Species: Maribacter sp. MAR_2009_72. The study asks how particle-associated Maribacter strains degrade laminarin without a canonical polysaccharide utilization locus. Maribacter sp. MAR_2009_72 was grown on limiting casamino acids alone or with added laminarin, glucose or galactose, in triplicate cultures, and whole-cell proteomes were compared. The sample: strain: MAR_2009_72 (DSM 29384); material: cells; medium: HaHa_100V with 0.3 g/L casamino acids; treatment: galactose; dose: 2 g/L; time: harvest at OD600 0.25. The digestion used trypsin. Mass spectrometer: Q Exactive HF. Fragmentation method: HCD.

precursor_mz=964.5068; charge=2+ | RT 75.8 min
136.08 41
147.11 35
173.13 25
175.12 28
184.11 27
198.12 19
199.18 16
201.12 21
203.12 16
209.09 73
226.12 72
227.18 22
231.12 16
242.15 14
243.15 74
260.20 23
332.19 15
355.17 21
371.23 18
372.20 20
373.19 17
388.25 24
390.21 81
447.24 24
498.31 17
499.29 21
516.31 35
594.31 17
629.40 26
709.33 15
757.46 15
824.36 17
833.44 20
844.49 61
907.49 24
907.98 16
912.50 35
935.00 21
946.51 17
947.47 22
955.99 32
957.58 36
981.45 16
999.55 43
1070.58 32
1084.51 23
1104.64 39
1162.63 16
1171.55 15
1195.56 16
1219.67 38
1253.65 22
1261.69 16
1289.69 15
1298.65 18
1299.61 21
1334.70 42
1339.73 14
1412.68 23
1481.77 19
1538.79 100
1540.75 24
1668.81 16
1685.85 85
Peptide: NKFGFDDFLSQIQQIK
Probability: 0.90
Alternatives: none found
Formula: C89H134N22O26
Monoisotopic mass: 1926.9840 Da
Precursor mass error: +7.8 ppm
Share of listed intensity explained: 64%
Bond coverage: 14 of 15
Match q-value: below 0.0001
Measured neutral mass: 1926.999 Da
Order taken from the database: N1-K2
Labelled peaks: 147.11 y1+, 173.13 int(LS-CO), 201.12 int(LS), 226.12 b2-NH3+, 242.15 int(QI), 243.15 b2+, 260.20 y2+, 371.23 y3-NH3+, 372.20 b3-H2O+, 373.19 b3-NH3+, 388.25 y3+, 390.21 b3+, 447.24 b4+, 498.31 y4-H2O+, 499.29 y4-NH3+, 516.31 y4+, 594.31 b5+, 629.40 y5+, 709.33 b6+, 757.46 y6+, 824.36 b7+, 844.49 y7+, 955.99 precursor-NH3++, 957.58 y8+, 1084.51 b9+, 1104.64 y9+, 1171.55 b10+, 1219.67 y10+, 1299.61 b11+, 1334.70 y11+, 1412.68 b12+, 1481.77 y12+, 1538.79 y13+, 1540.75 b13+, 1668.81 b14+, 1685.85 y14+